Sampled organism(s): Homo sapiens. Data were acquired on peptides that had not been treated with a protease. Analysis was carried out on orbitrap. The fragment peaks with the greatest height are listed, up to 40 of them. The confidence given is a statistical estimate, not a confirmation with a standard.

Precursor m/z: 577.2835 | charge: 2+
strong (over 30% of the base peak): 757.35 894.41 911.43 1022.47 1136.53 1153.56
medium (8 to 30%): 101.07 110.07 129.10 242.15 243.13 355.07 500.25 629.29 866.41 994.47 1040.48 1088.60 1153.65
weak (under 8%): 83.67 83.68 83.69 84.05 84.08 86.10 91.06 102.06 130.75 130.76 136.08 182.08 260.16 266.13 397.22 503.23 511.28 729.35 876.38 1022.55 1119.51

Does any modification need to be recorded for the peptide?
No reportable modification.

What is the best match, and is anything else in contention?
REVDEQHQL 99%

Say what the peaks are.
260.16: y2, 397.22: y3, 500.25: b4, 629.29: b5, 757.35: b6, 894.41: b7, 1022.47: b8, 242.15: y2-H2O, 243.13: y2-NH3, 503.23: b8-NH3++, 729.35: a6, 866.41: a7, 994.47: a8, 1153.56: parent, 266.13: int(QH), 84.05: imm(E-H2O), 86.10: imm(L/I), 101.07: imm(Q), 102.06: imm(E), 110.07: imm(H)

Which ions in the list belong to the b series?
b4, b5, b6, b7 and b8.

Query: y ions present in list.
y2 and y3.